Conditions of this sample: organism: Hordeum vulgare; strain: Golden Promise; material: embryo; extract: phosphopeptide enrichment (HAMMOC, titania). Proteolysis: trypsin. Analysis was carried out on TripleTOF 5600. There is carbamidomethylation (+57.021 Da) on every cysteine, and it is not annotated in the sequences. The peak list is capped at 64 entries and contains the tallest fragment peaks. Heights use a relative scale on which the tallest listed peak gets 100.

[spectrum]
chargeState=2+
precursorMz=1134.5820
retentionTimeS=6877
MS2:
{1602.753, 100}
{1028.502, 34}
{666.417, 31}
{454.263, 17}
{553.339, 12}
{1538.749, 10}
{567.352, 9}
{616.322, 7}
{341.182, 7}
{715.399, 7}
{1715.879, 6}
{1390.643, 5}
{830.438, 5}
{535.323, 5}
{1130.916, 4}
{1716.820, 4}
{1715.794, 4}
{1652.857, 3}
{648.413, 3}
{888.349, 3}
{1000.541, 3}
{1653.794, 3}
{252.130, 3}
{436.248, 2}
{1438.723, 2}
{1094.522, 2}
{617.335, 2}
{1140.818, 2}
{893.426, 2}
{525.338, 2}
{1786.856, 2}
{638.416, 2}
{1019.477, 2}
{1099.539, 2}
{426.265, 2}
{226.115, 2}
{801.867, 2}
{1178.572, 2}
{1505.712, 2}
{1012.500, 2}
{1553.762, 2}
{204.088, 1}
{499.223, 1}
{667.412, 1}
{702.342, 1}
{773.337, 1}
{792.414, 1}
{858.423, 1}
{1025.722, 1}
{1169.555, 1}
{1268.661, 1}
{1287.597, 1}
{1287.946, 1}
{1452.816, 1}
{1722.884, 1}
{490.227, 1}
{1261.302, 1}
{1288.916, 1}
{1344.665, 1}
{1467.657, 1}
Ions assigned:
y6+: 616.32
y7+ +V: 715.40
y8+ +D: 830.44
y10+ +GL: 1000.54
y13+ +GWM[Oxidation]: 1390.64
y14+ +D: 1505.71
y15+ +P: 1602.75
y15++: 801.87
y16++ +I: 858.42
y17+ +A: 1786.86
y20++ +PAT: 1028.50
b6+: 553.34
b7+ +I: 666.42
b14+: 1438.72
b15+ +D: 1553.76
b16+ +V: 1652.86
y15-CH4SO+: 1538.75
b6-H2O+: 535.32
b7-H2O+: 648.41
a6+: 525.34
internal-PATA: 341.18
internal-PATAI: 454.26
Potential peptides:
1. IVPATAIPDGWM[Oxidation]GLDVGPDSIK (90%)
Modifications: oxidation on M12
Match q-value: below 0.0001
Precursor neutral mass: 2267.149 Da